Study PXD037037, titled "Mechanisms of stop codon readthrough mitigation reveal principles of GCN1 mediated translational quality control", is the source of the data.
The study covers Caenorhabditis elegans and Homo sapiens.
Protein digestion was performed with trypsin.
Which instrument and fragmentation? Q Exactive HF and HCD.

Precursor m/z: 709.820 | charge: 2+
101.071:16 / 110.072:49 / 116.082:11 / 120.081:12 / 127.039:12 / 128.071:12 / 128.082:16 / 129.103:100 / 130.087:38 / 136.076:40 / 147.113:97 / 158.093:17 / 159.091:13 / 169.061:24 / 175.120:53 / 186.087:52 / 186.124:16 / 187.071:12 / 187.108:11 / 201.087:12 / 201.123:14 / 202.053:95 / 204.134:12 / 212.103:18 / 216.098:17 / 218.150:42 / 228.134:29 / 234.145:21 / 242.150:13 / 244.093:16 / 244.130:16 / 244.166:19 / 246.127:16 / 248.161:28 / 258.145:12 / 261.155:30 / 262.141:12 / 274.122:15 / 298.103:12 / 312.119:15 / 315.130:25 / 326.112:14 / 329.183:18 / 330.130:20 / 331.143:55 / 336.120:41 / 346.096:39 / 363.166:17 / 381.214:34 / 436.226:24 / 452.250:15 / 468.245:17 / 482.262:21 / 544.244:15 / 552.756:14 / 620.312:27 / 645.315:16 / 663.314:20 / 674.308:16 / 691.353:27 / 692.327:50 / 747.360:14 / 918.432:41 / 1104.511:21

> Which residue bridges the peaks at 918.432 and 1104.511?
The match is tryptophan (W): gap 186.079, residue mass 186.079.

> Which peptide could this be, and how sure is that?
1. ANEWGNEEREGK, confident

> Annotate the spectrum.
147.113 (y(1)), 204.134 (y(2)), 747.360 (y(6)), 918.432 (y(8)), 1104.511 (y(9)), 552.756 (y(9)^2+), 674.308 (y(11)^2+), 186.087 (b(2)), 315.130 (b(3)), 129.103 (y(1)-18), 130.087 (y(1)-17), 186.124 (y(2)-18), 187.108 (y(2)-17), 544.244 (y(9)-17^2+), 169.061 (b(2)-17), 298.103 (b(3)-17), 158.093 (a(2)), 159.091 (imm(W))